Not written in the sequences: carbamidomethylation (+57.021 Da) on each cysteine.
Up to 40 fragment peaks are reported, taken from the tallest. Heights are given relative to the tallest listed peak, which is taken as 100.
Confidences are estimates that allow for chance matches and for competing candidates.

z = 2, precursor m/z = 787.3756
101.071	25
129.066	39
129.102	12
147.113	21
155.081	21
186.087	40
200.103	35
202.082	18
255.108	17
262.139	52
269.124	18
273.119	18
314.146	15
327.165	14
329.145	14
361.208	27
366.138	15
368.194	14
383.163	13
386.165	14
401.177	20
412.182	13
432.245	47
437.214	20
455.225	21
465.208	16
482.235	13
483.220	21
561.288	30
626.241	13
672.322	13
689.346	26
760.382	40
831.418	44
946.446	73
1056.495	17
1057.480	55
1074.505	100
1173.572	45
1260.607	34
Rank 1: GAANSVQDAAQEAVDK
Probability: 99%
Modifications: none
Share of listed intensity explained: 87%
Source protein: Antifreeze protein (D9Q98_007843, A0A9D4THP8)
Protein positions: 418-433
Species: Chlorella vulgaris
Observed mass: 1572.737 Da
Order not fixed by the main ion series: G1-A2
Identified fragments:
a2: 101.071
b2: 129.066
y1-H2O: 129.102
y1: 147.113
internal-AN: 186.087
b3: 200.103
internal-NS: 202.082
internal-ANS-H2O: 255.108
y2: 262.139
internal-ANS: 273.119
b4: 314.146
internal-AQE: 329.145
y3: 361.208
b5-H2O: 383.163
internal-QDAA: 386.165
b5: 401.177
y4: 432.245
y9-NH3^2+: 465.208
b6-H2O: 482.235
b6-NH3: 483.220
y5: 561.288
y6-NH3: 672.322
y6: 689.346
y7: 760.382
y8: 831.418
y9: 946.446
y10-H2O: 1056.495
y10-NH3: 1057.480
y10: 1074.505
y11: 1173.572
y12: 1260.607

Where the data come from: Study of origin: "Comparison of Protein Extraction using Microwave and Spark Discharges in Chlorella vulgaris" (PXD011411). Species sampled: Chlorella vulgaris. Pellets bead-homogenised in TRIS/NaCl/TCEP buffer with CHAPS rinse; acetone precipitation, TCEP reduction, iodoacetamide alkylation, trypsin digestion, C18 stage-tip desalting; nano-LC reversed-phase C18 245 min gradient on Q Exactive, DDA Top10 HCD, label-free. Sample details: material: whole cells; treatment: spark discharge; extract: pellet; time: directly processed. Digestion of the proteins employed trypsin. Run on Q Exactive, fragmented with HCD.